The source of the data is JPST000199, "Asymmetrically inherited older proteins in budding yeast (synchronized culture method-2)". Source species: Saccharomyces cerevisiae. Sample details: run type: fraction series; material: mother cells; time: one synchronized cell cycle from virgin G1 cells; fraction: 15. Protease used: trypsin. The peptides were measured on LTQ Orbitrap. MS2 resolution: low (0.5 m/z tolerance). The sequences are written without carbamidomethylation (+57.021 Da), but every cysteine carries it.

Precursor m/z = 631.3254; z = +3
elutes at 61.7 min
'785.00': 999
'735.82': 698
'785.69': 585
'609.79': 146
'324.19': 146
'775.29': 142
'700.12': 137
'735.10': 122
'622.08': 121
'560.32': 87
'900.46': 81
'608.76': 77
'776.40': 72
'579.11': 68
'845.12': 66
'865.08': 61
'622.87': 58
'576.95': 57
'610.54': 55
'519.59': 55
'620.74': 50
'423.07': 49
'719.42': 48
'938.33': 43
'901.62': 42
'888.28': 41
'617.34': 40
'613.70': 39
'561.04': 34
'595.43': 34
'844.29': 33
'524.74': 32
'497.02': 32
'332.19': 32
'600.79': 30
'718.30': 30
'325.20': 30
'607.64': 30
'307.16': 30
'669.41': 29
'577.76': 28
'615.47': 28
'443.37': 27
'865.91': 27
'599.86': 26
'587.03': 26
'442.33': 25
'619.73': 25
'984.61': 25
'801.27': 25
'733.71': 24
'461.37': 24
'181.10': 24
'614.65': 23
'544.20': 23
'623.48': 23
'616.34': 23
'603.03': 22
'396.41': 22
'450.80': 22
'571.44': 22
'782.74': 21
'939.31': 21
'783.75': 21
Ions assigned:
y1+ +R[+6.0201]	181.10
y5+	595.43
y12++	700.12
y13++ +A	735.82
y14++ +V	785.00
b2+ +YC	324.19
b3+ +V	423.07
Peptide: YCVANQLHPDVFPAVR[+6.0201], 98%
Calculated mass: 1890.9506 Da | Precursor error: +2.0 ppm | Explained intensity: 41% | Source protein: Sphingosine-1-phosphate lyase (DPL1, Q05567) | Position in protein: 191-206 | Organism: Saccharomyces cerevisiae | Measured neutral mass: 1890.954 Da | Residues whose order the peaks leave open: Y1-C2, N5-V11, F12-V15